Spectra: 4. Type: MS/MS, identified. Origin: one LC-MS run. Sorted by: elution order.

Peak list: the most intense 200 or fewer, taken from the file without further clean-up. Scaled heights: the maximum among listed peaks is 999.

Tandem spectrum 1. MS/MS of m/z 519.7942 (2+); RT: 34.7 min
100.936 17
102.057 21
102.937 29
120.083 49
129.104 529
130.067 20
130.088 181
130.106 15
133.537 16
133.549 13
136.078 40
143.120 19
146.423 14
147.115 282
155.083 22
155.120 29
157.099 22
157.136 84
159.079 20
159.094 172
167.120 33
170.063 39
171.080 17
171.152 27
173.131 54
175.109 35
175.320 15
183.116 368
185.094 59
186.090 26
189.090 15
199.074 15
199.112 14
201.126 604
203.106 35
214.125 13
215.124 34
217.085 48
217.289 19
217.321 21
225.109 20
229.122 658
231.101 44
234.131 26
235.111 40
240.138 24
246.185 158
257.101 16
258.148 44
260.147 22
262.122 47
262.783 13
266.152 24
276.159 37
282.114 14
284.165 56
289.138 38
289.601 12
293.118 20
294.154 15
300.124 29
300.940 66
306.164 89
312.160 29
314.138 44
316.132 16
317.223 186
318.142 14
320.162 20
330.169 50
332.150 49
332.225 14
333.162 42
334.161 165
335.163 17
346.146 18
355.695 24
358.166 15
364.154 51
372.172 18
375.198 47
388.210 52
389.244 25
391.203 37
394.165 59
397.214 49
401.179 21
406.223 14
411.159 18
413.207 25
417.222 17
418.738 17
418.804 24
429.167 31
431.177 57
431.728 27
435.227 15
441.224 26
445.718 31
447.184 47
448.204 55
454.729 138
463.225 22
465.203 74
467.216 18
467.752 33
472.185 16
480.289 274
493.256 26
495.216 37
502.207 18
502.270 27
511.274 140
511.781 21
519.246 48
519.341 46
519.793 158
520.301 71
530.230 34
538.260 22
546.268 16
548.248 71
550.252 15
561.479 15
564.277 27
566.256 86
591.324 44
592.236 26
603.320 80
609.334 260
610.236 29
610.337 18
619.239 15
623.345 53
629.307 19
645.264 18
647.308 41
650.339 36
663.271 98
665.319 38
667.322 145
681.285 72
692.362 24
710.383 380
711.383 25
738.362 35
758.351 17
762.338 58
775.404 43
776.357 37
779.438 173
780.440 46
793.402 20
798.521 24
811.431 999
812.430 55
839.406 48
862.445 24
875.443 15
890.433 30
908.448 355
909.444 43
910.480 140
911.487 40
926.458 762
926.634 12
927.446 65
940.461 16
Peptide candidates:
1. KMGVYALEK (high)
Protein: Glycosyltransferase family 4 protein (CNY62_02900, A0A1D2KXV3) | Neutral mass: 1037.574 Da
Peaks accounted for:
147.115  y1+
276.159  y2+
389.244  y3+
623.345  y5+
779.438  y7+
910.480  y8+
260.147  b2+
650.339  b6+
129.104  y1-H2O+
130.088  y1-NH3+
258.148  y2-H2O+
875.443  b8-NH3+
511.274  precursor-NH3++
519.793  precursor++
102.057  Imm-E
136.078  Imm-Y
130.106  y1-H2O+ M+1
780.440  y7+ M+1
911.487  y8+ M+1
Likely co-fragmented peptide: LDTTEYAVK, 2+, precursor 520.28. Ions: b2+ 229.122, y2+ 246.185, y3+ 317.223, b3+ 330.169, y4+ 480.289, y5+ 609.334, y6+ 710.383, y7+ 811.431, y8+ 926.458

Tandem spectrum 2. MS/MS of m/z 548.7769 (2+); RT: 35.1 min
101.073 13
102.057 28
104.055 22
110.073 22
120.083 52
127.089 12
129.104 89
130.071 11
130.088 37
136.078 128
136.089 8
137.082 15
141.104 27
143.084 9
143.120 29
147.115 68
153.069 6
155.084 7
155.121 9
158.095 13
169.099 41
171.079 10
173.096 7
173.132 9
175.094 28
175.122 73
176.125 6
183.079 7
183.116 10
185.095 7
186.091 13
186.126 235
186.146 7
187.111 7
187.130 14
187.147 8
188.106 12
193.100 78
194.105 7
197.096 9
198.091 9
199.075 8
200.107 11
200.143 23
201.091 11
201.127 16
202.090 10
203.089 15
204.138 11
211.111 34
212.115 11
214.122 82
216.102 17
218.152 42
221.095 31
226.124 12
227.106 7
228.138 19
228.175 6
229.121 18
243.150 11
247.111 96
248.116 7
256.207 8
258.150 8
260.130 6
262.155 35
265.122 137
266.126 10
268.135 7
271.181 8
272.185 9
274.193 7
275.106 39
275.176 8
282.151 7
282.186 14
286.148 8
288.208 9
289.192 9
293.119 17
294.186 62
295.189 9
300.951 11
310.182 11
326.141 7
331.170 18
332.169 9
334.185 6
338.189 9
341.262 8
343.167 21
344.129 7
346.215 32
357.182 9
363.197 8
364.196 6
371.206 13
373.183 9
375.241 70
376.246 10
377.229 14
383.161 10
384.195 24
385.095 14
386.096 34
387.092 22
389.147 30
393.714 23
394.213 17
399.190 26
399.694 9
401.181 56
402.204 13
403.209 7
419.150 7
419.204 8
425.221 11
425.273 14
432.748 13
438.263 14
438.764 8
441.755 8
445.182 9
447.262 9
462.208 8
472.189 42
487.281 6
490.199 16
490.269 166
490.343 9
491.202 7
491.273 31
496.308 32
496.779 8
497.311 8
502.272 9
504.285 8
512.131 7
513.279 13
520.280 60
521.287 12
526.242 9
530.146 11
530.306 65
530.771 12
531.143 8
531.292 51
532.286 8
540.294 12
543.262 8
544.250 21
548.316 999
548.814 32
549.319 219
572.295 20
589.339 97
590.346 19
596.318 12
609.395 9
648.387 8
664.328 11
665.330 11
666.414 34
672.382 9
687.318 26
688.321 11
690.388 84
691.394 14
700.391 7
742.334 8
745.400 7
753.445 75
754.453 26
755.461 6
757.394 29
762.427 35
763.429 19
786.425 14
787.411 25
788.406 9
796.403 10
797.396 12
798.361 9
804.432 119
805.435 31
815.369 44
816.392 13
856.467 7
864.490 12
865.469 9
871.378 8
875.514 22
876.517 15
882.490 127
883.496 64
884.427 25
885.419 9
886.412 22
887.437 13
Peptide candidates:
1. EYNTVDLSR (very high)
Neutral mass: 1095.539 Da
Peaks accounted for:
175.122  y1+
262.155  y2+
375.241  y3+
490.269  y4+
589.339  y5+
690.388  y6+
804.432  y7+
293.119  b2+
158.095  y1-NH3+
672.382  y6-H2O+
786.425  y7-H2O+
787.411  y7-NH3+
393.714  y7-H2O++
275.106  b2-H2O+
490.199  b4-H2O+
102.057  a1+
265.122  a2+
136.078  Imm-Y
137.082  Imm-Y M+1
176.125  y1+ M+1
266.126  a2+ M+1
376.246  y3+ M+1
394.213  y7-H2O++ M+1
491.202  b4-H2O+ M+1
491.273  y4+ M+1
590.346  y5+ M+1
691.394  y6+ M+1
805.435  y7+ M+1

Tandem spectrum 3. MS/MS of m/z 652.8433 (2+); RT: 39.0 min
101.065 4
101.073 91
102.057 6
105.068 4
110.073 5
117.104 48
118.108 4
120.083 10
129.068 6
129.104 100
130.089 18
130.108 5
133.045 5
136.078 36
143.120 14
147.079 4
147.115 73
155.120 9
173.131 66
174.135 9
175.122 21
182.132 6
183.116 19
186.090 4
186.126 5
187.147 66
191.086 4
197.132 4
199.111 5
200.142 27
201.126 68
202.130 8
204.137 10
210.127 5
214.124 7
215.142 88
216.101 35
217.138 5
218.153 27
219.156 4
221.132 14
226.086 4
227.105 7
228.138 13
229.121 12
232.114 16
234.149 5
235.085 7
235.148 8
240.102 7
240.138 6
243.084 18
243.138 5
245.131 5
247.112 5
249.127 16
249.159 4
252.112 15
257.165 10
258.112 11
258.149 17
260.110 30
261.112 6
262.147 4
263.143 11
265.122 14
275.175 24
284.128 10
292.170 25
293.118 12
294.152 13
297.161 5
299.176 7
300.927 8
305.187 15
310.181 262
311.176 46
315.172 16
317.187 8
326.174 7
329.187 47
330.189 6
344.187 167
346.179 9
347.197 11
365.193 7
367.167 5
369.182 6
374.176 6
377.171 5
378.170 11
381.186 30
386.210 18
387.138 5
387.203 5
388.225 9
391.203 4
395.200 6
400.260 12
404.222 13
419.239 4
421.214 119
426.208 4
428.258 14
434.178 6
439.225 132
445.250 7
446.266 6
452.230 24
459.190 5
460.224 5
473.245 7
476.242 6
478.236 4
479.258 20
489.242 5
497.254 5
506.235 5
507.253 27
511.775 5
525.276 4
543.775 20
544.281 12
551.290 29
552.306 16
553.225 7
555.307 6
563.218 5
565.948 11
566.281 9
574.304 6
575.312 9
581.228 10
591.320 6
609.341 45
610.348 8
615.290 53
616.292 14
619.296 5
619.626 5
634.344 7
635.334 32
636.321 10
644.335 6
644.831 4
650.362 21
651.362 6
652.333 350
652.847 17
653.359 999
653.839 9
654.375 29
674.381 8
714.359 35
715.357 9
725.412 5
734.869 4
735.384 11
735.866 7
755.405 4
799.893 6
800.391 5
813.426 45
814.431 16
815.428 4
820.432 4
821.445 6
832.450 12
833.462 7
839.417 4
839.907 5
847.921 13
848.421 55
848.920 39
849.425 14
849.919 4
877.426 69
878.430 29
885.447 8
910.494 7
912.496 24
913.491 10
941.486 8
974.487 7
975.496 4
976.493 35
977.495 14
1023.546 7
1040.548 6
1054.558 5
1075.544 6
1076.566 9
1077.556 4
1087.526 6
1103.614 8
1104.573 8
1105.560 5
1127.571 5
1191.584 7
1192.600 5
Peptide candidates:
1. LSQVYVYASM[Oxidation]K (very high)
Protein: Oligopeptidase F (pepF, A0A1D2KUE0) | Neutral mass: 1303.672 Da
Peaks accounted for:
147.115  y1+
294.152  y2+
381.186  y3+
615.290  y5+
714.359  y6+
877.426  y7+
976.493  y8+
1191.584  y10+
201.126  b2+
329.187  b3+
428.258  b4+
591.320  b5+
129.104  y1-H2O+
130.089  y1-NH3+
317.187  y3-CH4SO+
388.225  y4-CH4SO+
551.290  y5-CH4SO+
650.362  y6-CH4SO+
813.426  y7-CH4SO+
912.496  y8-CH4SO+
1087.526  y9-NH3+
543.775  y9-H2O++
183.116  b2-H2O+
311.176  b3-H2O+
173.131  a2+
400.260  a4+
297.161  int SQV-H2O
315.172  int SQV
391.203  int QVY
421.214  int VYAS
426.208  int YVY
478.236  int SQVY
525.276  int VYVY
101.073  Imm-Q
136.078  Imm-Y
130.108  y1-H2O+ M+1
174.135  a2+ M+1
202.130  b2+ M+1
330.189  b3+ M+1
544.281  y9-H2O++ M+1
616.292  y5+ M+1
651.362  y6-CH4SO+ M+1
715.357  y6+ M+1
814.431  y7-CH4SO+ M+1
815.428  y7-CH4SO+ M+2
878.430  y7+ M+1
913.491  y8-CH4SO+ M+1
977.495  y8+ M+1
Likely co-fragmented peptide: DLTGNEVVVDDK, 2+, precursor 652.33. Ions: b2+ 229.121, y3+ 377.171, y4+ 476.242, y5+ 575.312, y6+ 674.381, y9+ 974.487, y10+ 1075.544

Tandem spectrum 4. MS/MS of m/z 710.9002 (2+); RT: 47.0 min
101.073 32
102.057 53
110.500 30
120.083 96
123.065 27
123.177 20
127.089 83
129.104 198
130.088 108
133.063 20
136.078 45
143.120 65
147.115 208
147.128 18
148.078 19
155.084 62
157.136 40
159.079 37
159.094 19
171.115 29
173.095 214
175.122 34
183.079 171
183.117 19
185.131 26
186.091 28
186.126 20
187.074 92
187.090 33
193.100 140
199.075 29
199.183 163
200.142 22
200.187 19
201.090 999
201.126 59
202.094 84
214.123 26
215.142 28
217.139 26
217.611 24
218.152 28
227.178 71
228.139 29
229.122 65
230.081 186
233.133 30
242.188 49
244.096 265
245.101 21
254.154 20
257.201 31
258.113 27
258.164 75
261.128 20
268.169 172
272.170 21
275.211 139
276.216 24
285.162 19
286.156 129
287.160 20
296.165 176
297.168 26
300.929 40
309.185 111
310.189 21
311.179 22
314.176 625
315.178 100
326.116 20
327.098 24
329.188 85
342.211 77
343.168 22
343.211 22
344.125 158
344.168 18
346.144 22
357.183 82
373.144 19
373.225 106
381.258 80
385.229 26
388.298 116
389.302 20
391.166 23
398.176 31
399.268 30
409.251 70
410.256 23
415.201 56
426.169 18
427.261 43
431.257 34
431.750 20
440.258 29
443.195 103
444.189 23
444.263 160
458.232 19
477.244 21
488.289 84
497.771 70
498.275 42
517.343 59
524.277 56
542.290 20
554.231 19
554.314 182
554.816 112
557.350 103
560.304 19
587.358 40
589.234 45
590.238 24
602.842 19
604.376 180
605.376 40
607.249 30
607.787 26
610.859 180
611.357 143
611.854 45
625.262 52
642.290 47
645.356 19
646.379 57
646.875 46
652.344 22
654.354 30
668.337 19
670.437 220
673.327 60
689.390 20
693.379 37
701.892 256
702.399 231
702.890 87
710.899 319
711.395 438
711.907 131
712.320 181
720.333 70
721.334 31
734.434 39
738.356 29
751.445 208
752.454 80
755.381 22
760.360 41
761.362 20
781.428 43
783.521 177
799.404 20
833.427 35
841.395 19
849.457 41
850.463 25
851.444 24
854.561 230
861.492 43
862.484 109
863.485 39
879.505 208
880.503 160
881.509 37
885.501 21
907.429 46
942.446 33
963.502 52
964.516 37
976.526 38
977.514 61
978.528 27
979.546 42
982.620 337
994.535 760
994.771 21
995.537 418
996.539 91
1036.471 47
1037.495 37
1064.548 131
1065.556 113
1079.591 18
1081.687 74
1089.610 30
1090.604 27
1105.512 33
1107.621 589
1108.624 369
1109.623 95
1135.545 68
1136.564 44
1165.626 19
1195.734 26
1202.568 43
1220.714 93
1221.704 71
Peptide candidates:
1. EAIIDQFSELKK (very high)
Neutral mass: 1419.786 Da
Peaks accounted for:
147.115  y1+
275.211  y2+
388.298  y3+
517.343  y4+
604.376  y5+
751.445  y6+
879.505  y7+
440.258  y7++
994.535  y8+
497.771  y8++
1107.621  y9+
554.314  y9++
1220.714  y10+
610.859  y10++
646.379  y11++
201.090  b2+
314.176  b3+
427.261  b4+
542.290  b5+
129.104  y1-H2O+
130.088  y1-NH3+
257.201  y2-H2O+
861.492  y7-H2O+
862.484  y7-NH3+
976.526  y8-H2O+
977.514  y8-NH3+
1089.610  y9-H2O+
183.079  b2-H2O+
296.165  b3-H2O+
409.251  b4-H2O+
524.277  b5-H2O+
652.344  b6-H2O+
799.404  b7-H2O+
102.057  a1+
173.095  a2+
399.268  a4+
701.892  precursor-H2O++
710.899  precursor++
157.136  int AI-CO
185.131  int AI
199.183  int II-CO
201.126  int ID-CO
227.178  int II
229.122  int ID
242.188  int LK
244.096  int DQ
357.183  int IDQ
391.166  int DQF
477.244  int FSEL
101.073  Imm-Q
120.083  Imm-F
200.187  int II-CO M+1
202.094  b2+ M+1
245.101  int DQ M+1
276.216  y2+ M+1
297.168  b3-H2O+ M+1
315.178  b3+ M+1
389.302  y3+ M+1
410.256  b4-H2O+ M+1
498.275  y8++ M+1
554.816  y9++ M+1
605.376  y5+ M+1
611.357  y10++ M+1
611.854  y10++ M+2
646.875  y11++ M+1
702.399  precursor-H2O++ M+1
711.395  precursor++ M+1
752.454  y6+ M+1
863.485  y7-NH3+ M+1
880.503  y7+ M+1
881.509  y7+ M+2
995.537  y8+ M+1
996.539  y8+ M+2
1090.604  y9-H2O+ M+1
1108.624  y9+ M+1
1109.623  y9+ M+2

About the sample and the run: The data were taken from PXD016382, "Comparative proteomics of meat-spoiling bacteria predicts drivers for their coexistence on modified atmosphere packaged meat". Recorded for this sample: material: bacterial cells; medium: meat simulation medium; time: exponential growth phase. Proteins were digested with trypsin. Measured on Q Exactive HF-X (HCD).